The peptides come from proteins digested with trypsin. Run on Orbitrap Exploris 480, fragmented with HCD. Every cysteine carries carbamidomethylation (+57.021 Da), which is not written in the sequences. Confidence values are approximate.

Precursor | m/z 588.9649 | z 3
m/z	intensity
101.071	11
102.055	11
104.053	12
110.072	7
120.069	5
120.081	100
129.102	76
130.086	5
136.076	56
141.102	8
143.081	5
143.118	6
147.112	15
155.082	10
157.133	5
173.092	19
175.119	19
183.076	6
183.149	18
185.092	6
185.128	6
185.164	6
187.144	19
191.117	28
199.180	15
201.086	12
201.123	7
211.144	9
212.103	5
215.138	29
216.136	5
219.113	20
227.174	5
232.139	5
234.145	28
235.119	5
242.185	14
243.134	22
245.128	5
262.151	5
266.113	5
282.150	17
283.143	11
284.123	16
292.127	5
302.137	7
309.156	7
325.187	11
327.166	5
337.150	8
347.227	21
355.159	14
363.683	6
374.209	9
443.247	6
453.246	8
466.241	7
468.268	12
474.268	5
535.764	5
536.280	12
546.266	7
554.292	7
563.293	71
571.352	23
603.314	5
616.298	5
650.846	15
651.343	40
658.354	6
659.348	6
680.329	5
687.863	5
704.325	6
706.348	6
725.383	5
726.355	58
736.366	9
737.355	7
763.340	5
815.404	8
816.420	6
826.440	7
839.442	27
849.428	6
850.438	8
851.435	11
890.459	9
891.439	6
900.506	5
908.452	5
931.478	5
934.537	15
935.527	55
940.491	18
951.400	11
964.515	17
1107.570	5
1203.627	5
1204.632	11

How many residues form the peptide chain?
16 residues in total.

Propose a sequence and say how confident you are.
EATAPLNQTIYPGFSR 0.90

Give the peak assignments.
imm(F) = 120.081, y5 = 563.293, y6 = 726.355, imm(Y) = 136.076, y7 = 839.442, a2 = 173.092, y1 = 175.119, y8 = 940.491, y5^2 = 282.150, b3-H2O = 284.123, b4-H2O = 355.159, b2 = 201.086, a1 = 102.055, int. PLN = 325.187, imm(Q) = 101.071, int. IYP = 374.209, int. PLNQ = 453.246, int. PLNQT = 554.292, y4 = 466.241, y5-NH3 = 546.266, b3 = 302.137, y6^2 = 363.683, b2-H2O = 183.076, y2-NH3 = 245.128, b9-H2O = 908.452, int. GFS = 292.127, y12-H2O^2 = 687.863, b7-NH3 = 680.329, y2 = 262.151

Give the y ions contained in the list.
y1, y2, y4, y5, y6, y7 and y8.